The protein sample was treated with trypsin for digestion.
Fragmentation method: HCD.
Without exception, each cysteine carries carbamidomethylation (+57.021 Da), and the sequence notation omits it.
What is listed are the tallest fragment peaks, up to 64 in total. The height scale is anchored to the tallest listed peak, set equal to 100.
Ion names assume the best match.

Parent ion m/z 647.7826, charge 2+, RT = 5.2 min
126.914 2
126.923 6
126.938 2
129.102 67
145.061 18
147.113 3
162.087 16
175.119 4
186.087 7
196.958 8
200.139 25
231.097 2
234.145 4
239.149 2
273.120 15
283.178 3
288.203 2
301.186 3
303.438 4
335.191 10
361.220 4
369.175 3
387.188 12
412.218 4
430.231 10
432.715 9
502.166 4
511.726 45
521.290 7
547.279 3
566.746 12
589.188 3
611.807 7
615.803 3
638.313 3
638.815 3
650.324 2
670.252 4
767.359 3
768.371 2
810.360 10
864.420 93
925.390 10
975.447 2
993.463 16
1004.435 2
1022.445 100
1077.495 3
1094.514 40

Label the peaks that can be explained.
147.113 [y1 +K], 234.145 [y2 +S], 335.191 [y3 +T], 521.290 [y5 +SV], 650.324 [y6 +E], 810.360 [y7 +C], 925.390 [y8 +D], 1022.445 [y9 +P], 511.726 [y9++], 145.061 [b2 +SG], 273.120 [b3 +Q], 129.102 [y1-H2O], 1004.435 [y9-H2O], 566.746 [y10-H2O++], 589.188 [internal-PDCES]

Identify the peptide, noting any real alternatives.
SGQPDCESVTSK (confidence 0.99)

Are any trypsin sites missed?
Missed sites: 0.

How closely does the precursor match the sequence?
Compared with the calculated m/z (647.7826), the error amounts to 0.0 ppm.

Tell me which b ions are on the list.
b2 and b3.

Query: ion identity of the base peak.
Peak m/z 1022.445 -> y9: the last 9 residues (PDCESVTSK), charge 1+.